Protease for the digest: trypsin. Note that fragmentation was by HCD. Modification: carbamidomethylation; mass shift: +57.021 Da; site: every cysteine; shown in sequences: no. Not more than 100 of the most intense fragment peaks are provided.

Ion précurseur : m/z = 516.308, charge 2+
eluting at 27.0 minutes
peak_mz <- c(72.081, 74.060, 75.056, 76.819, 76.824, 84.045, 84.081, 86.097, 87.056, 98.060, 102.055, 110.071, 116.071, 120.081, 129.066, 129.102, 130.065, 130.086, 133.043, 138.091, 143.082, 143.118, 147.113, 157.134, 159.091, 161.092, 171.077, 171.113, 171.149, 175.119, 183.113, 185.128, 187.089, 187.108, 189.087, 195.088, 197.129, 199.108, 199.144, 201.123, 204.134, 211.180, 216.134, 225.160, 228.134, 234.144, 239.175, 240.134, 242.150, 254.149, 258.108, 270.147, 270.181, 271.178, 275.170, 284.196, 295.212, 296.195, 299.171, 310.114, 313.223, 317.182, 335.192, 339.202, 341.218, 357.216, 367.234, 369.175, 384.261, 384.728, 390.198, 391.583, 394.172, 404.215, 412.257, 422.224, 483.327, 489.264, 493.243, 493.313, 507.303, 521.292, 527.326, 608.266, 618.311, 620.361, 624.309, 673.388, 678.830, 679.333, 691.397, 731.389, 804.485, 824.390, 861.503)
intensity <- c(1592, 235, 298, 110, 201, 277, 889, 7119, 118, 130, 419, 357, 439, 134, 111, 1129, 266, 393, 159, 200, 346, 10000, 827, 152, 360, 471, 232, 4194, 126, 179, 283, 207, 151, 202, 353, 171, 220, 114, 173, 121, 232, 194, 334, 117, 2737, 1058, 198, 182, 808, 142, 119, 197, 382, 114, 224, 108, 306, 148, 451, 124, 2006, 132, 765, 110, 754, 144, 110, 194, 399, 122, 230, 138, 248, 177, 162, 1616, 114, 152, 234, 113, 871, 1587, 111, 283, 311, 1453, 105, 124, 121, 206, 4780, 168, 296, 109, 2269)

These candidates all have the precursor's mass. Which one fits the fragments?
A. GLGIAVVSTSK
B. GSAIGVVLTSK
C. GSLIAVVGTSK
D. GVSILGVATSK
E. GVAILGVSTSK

A; GLGIAVVSTSK. Matches (b and y ions) = 13 for A, 3 for B, 3 for C, 5 for D and 9 for E.

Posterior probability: 99%
Fragment ions: 72.08: immonium V; 74.06: immonium T; 84.08: immonium K-NH3; 86.10: immonium L/I; 129.10: y1-H2O; 130.09: y1-NH3; 143.12: a2; 147.11: y1; 157.13: int IA-CO; 161.09: int ST-CO; 171.08: int ST-H2O; 171.11: b2; 171.15: int VV-CO; 185.13: int IA; 187.11: int VS; 189.09: int ST; 199.14: int VV; 216.13: y2-H2O; 228.13: b3; 234.14: y2; 242.15: int GIA; 270.18: int AVV; 284.20: int LGI; 313.22: a4; 317.18: y3-H2O; 335.19: y3; 341.22: b4; 384.26: a5; 404.22: y4-H2O; 412.26: b5; 422.22: y4; 493.31: b6-H2O; 507.30: precursor-H2O^2+; 521.29: y5; 620.36: y6; 673.39: y7-H2O; 691.40: y7; 804.49: y8; 861.50: y9